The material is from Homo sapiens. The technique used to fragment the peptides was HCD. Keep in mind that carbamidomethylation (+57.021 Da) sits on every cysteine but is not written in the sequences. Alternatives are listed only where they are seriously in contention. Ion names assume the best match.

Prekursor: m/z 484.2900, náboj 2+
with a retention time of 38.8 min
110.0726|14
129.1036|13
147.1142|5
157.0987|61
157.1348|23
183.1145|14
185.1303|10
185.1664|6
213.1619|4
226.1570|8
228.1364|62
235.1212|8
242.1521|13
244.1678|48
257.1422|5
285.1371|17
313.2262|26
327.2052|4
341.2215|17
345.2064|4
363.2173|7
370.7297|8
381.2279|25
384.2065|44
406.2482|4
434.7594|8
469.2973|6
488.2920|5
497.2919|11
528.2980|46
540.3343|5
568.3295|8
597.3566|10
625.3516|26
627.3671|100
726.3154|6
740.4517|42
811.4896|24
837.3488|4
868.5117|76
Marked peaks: 110.0726 [imm. H], 129.1036 [a2], 147.1142 [y1], 157.0987 [b2], 157.1348 [internal AI-CO], 185.1303 [internal AI], 185.1664 [internal IV-CO], 213.1619 [internal IV], 226.1570 [y2-H2O], 228.1364 [b3], 235.1212 [internal HP], 242.1521 [internal GAI], 244.1678 [y2], 257.1422 [internal FH-CO], 285.1371 [internal FH], 313.2262 [a4], 341.2215 [b4], 363.2173 [y3-H2O], 370.7297 [y6(2+)], 381.2279 [y3], 384.2065 [internal VFH], 406.2482 [y7(2+)], 434.7594 [y8(2+)], 497.2919 [internal IVFH], 528.2980 [y4], 627.3671 [y5], 740.4517 [y6], 811.4896 [y7], 868.5117 [y8]
Plausible peptides:
1. VGAIVFHPK - 99%
Modified residues: none | Molecular formula: C47H74N12O10 | Calculated monoisotopic mass: 966.5651 Da | Precursor error: +0.4 ppm | Share of listed intensity explained: 89% | Source protein: U4/U6 small nuclear ribonucleoprotein Prp4 (PRPF4, O43172) | Residues: 276-284 | Taxon: Homo sapiens | Observed mass: 966.565 Da | Stretches of unproven order: none